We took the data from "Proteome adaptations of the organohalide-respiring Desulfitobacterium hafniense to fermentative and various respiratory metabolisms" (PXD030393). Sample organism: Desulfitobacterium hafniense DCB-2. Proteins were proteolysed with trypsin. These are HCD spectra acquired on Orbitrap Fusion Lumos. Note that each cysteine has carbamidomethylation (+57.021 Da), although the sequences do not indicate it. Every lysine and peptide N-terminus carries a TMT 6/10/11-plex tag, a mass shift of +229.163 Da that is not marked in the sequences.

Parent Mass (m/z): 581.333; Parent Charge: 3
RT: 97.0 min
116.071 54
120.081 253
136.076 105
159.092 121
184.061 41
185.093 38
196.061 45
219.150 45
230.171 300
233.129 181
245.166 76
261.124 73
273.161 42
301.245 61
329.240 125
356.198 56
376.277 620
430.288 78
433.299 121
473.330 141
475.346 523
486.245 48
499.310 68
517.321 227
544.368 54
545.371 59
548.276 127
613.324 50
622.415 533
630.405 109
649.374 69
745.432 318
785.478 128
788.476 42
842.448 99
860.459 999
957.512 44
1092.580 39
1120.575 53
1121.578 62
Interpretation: VTSLDDPYFVK
Posterior probability: 99%
PTMs: only the fixed ones
Calculated monoisotopic mass: 1740.9704 Da
Explained intensity: 80%
Backbone bonds with an ion: 10 of 10
Protein: Alanine dehydrogenase (Dhaf_2068, B8FRW7)
Protein positions: 281-291
Organism: Desulfitobacterium hafniense
Observed mass: 1740.977 Da
Residues whose order the peaks leave open: none
Identified fragments: 120.081 -> imm F, 136.076 -> imm Y, 230.171 -> whole tag, 233.129 -> internal-PY-CO, 261.124 -> internal-PY, 301.245 -> a1, 329.240 -> b1, 376.277 -> y1, 430.288 -> b2, 475.346 -> y2, 499.310 -> b3-H2O, 517.321 -> b3, 622.415 -> y3, 630.405 -> b4, 745.432 -> b5, 785.478 -> y4, 842.448 -> b6-H2O, 860.459 -> b6, 957.512 -> b7, 1092.580 -> a8, 1120.575 -> b8, 1121.578 -> b8 isotope